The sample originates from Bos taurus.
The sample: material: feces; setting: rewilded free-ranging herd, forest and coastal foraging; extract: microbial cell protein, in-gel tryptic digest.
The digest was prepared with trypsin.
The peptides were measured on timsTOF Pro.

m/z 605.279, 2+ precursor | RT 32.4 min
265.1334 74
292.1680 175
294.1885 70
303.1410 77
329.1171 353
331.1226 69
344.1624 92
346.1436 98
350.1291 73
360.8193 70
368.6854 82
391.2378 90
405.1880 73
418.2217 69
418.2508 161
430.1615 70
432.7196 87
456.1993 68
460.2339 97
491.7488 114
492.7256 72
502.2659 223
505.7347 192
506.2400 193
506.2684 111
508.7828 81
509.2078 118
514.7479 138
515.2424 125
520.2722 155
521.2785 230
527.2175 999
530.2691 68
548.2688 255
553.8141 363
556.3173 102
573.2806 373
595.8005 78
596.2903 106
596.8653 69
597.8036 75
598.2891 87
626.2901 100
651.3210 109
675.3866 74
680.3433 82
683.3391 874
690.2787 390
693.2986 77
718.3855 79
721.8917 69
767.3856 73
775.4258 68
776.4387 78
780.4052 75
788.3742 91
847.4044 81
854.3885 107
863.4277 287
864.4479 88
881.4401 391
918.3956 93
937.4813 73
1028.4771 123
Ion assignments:
* 329.12 = y2 +M(+15.99)Y
* 430.16 = y3 +T
* 527.22 = y4 +P
* 690.28 = y5 +Y
* 918.40 = y7 +VE
* 292.17 = b2 +YK
* 391.24 = b3 +V
* 520.27 = b4 +E
* 683.34 = b5 +Y
* 780.41 = b6 +P
* 881.44 = b7 +T
* 1028.48 = b8 +M(+15.99)
* 514.75 = b8 2+
* 509.21 = y4-H2O
* 854.39 = y7-CH4SO
* 515.24 = y8-NH3 2+
* 502.27 = b4-H2O
* 863.43 = b7-H2O
* 505.73 = b8-H2O 2+
* 573.28 = parent-CH4SO 2+
* 346.14 = int. PTM(+15.99)
* 506.24 = b8-H2O 2+ isotope
Leading candidate: YKVEYPTM(+15.99)Y, near certain
Molecular formula: C57H80N10O17S; Calculated monoisotopic mass: 1208.5424 Da; Measured neutral mass: 1208.543 Da; Peptide ends: one end was not made by the enzyme; Residues whose order the peaks leave open: Y1-K2